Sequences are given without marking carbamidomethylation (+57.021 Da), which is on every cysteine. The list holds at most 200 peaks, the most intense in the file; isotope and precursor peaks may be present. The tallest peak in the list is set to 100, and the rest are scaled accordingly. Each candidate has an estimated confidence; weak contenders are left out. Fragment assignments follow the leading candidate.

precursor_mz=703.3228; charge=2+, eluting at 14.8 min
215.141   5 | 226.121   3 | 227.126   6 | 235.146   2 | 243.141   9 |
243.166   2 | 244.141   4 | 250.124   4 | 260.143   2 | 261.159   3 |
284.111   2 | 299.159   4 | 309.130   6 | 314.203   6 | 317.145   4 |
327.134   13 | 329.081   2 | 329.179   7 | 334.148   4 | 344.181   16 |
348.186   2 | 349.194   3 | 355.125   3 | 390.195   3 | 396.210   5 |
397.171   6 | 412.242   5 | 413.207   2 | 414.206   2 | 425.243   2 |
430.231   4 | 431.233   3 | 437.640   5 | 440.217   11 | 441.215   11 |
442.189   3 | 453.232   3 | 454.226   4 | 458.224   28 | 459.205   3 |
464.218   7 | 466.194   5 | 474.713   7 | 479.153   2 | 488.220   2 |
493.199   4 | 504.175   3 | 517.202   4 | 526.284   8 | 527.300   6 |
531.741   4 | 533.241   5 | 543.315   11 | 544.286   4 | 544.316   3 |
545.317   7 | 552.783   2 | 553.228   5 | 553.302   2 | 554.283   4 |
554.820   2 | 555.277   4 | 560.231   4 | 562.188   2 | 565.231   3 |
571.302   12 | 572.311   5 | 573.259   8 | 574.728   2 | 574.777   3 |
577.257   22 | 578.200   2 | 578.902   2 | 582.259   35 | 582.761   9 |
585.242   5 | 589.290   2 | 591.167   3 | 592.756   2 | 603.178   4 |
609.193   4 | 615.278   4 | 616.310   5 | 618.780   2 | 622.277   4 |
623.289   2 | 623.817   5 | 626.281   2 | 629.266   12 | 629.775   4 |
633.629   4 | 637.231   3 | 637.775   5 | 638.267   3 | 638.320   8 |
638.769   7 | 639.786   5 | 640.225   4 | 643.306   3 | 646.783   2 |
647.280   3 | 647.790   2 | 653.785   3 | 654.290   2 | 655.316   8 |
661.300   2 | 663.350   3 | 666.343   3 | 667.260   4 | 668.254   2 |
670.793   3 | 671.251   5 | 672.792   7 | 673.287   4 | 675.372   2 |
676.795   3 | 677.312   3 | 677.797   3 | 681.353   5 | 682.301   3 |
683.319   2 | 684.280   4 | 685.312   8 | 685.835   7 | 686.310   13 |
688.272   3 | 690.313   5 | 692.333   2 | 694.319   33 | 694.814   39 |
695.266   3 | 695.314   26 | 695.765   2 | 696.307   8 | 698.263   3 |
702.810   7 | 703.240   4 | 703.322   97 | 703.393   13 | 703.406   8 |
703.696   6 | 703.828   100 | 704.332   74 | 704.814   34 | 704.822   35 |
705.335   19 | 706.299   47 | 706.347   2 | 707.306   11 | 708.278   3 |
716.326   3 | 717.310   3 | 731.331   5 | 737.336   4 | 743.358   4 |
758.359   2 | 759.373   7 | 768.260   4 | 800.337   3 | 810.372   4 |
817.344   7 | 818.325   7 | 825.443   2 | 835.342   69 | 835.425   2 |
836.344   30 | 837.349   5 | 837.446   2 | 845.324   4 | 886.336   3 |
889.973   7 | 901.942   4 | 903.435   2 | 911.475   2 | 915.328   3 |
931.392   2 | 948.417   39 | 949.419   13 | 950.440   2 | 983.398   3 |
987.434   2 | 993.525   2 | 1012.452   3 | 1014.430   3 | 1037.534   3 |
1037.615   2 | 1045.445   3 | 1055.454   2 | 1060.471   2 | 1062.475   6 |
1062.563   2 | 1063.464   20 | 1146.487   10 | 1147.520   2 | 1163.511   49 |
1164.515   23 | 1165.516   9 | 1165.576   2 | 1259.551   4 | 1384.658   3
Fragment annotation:
mz,ion
261.159,y2 +NK
348.186,y3 +S
577.257,y5 +ND
706.299,y6 +E
835.342,y7 +E
948.417,y8 +L
474.713,y8^2
1062.475,y9 +N
531.741,y9^2
1163.511,y10 +T
582.259,y10^2
646.783,y11^2 +E
344.181,b3 +IET
458.224,b4 +N
571.302,b5 +L
1259.551,b11
560.231,y5-NH3
817.344,y7-H2O
818.325,y7-NH3
931.392,y8-NH3
466.194,y8-NH3^2
1045.445,y9-NH3
1146.487,y10-NH3
573.259,y10-H2O^2
637.775,y11-H2O^2
638.267,y11-NH3^2
440.217,b4-H2O
553.302,b5-H2O
554.283,b5-NH3
683.319,b6-NH3
215.141,a2
430.231,a4
543.315,a5
694.319,p-H2O^2
694.814,p-NH3^2
703.322,p^2
329.179,internal TNL
544.316,a5 13C
582.761,y10^2 13C
647.280,y11^2 13C
695.314,p-NH3^2 13C
707.306,y6 13C
836.344,y7 13C
837.349,y7 13C2
949.419,y8 13C
1164.515,y10 13C
1165.516,y10 13C2
Peptide call: IETNLEENDSNK (0.99)
Elemental formula: C56H92N16O26
Error: -4.1 ppm
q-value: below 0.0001
Measured neutral mass: 1404.631 Da
Residues the ladder does not order: N8-D9

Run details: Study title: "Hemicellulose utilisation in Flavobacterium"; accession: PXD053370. The sample was prepared from Flavobacterium sp. F52. Recorded for this sample: strain: DSM2064 (UW101); material: whole cells; medium: minimal A medium with xyloglucan. Digestion protease: trypsin. Note that the instrument was Orbitrap Fusion.